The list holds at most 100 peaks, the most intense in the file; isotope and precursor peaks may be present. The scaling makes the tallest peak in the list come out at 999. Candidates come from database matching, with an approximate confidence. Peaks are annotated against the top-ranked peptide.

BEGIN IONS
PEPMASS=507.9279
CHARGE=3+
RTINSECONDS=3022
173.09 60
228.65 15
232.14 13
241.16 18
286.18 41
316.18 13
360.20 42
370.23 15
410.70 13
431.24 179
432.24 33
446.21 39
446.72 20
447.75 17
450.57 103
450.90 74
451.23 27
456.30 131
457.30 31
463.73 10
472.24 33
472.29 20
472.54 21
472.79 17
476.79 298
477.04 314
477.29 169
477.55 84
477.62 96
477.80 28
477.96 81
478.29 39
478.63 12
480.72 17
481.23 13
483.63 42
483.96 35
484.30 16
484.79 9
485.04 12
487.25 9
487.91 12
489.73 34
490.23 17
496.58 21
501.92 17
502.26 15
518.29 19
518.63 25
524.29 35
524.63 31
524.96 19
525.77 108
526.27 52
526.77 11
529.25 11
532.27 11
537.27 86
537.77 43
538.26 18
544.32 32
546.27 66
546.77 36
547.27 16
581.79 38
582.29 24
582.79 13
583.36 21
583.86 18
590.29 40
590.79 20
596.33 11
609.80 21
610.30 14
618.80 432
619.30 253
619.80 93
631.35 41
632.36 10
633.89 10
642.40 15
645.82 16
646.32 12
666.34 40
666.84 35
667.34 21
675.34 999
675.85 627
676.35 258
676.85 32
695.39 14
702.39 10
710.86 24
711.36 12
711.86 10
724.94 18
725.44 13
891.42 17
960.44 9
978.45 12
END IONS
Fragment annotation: -
Rank 1: no peptide assigned
Measured neutral mass: 1520.762 Da

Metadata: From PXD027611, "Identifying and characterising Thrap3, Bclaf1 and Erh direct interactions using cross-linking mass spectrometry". The biological source of the sample is Mus musculus. Sample details: strain: mouse embryonic stem cells; material: nuclear extract; treatment: DSSO cross-linking; extract: anti-ARID1A immunoprecipitation, high-pH reversed-phase fractionated. Digest: trypsin. The mass spectrometer used was Orbitrap Fusion Lumos, with CID as the fragmentation method.